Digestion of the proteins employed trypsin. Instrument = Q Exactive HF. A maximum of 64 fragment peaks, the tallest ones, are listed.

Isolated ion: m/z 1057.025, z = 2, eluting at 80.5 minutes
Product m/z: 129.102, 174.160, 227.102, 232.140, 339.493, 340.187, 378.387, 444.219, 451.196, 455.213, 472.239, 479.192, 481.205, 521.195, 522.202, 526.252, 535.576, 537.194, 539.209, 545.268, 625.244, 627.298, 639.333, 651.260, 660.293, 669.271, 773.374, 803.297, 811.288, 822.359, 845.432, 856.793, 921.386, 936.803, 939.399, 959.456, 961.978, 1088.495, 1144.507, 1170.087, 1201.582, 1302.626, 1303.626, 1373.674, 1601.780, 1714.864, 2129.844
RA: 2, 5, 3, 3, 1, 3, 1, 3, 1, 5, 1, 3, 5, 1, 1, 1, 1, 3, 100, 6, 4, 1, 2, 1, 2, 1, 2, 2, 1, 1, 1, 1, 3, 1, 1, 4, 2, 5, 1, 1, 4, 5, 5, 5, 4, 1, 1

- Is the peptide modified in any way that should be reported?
  No reportable modification.

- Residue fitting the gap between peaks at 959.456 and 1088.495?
  Gap of 129.039 observed, consistent with residue mass 129.043 for glutamate (E).

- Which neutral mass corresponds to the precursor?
  2112.035 Da, calculated as (m/z − 1.00728) × 2.

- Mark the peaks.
  y2 +GR (232.140), y4 +PD (444.219), y5 +T (545.268), y6 +D (660.293), y7 +I (773.374), y8 +W (959.456), y9 +E (1088.495), y10 +L (1201.582), y11 +T (1302.626), y12 +A (1373.674), y14 +DL (1601.780), y15 +I (1714.864), b6 (627.298), y17-H2O^2 (961.978), int. PEI (340.187), int. PEID (455.213), int. PEIDLA (639.333), y11 iso1 (1303.626)

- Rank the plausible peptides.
  - ATPEIDLATLEWIDTPDGR [99%]

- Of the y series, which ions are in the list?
  y2, y4, y5, y6, y7, y8, y9, y10, y11, y12, y14 and y15.

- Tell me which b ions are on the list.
  b6.

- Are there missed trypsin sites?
  The peptide contains none.